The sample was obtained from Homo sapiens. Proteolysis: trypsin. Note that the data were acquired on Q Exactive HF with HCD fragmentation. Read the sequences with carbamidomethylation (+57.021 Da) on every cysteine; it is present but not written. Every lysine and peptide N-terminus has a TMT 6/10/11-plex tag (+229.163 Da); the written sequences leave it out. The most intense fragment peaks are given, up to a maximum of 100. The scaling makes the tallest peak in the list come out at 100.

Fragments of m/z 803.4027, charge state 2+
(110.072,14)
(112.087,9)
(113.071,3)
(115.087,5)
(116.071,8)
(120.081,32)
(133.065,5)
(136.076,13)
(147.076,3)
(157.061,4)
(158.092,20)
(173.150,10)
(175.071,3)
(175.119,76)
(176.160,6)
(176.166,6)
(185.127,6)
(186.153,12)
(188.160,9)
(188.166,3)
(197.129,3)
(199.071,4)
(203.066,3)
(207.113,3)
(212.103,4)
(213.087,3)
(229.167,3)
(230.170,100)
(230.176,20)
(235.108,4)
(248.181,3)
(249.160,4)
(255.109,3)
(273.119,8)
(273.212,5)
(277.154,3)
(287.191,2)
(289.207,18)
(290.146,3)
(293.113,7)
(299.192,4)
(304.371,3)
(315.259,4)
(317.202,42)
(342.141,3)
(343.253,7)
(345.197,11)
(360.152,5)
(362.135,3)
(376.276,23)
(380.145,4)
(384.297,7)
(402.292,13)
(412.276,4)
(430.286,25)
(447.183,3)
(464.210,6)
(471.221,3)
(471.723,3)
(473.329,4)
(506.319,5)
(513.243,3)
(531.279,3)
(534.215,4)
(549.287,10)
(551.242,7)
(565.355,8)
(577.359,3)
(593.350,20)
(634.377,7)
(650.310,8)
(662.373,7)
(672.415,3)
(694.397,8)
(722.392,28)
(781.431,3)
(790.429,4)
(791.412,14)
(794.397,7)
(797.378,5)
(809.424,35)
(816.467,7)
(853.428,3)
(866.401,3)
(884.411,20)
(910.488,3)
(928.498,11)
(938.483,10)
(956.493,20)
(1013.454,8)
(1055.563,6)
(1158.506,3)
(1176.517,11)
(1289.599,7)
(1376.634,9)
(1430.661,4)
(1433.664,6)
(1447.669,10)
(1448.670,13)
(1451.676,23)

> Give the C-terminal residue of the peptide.
Arginine, written R.

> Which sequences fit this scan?
SLYESFVSSSDR
ID confidence: 99%
Could also be: n/a

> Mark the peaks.
imm(R-NH3) 112.087, imm(F) 120.081, imm(Y) 136.076, internal-SS-CO 147.076, internal-SS-H2O 157.061, y1-NH3 158.092, internal-SS 175.071, y1 175.119, internal-SD 203.066, internal-SF-CO 207.113, tag ion 230.170, internal-SF 235.108, internal-LY-CO 249.160, y2-NH3 273.119, internal-LY 277.154, a1 289.207, y2 290.146, internal-YE 293.113, b1 317.202, y3-NH3 360.152, internal-YES-H2O 362.135, internal-YES 380.145, a2 402.292, b2-H2O 412.276, b2 430.286, y4-NH3 447.183, y4 464.210, y5-NH3 534.215, y5 551.242, a3 565.355, b3 593.350, y6 650.310, a4 694.397, b4 722.392, a5 781.431, b5-H2O 791.412, prec-H2O 2+ 794.397, y7 797.378, b5 809.424, y8-H2O 866.401, y8 884.411, a6 928.498, b6-H2O 938.483, b6 956.493, y9 1013.454, b7 1055.563, y10-H2O 1158.506, y10 1176.517, y11 1289.599
Probable second peptide in the scan: DFGIQPVEDK/2 at m/z 803.45, with y1 376.276, b3 549.287, b4 662.373, b5 790.429, y5 816.467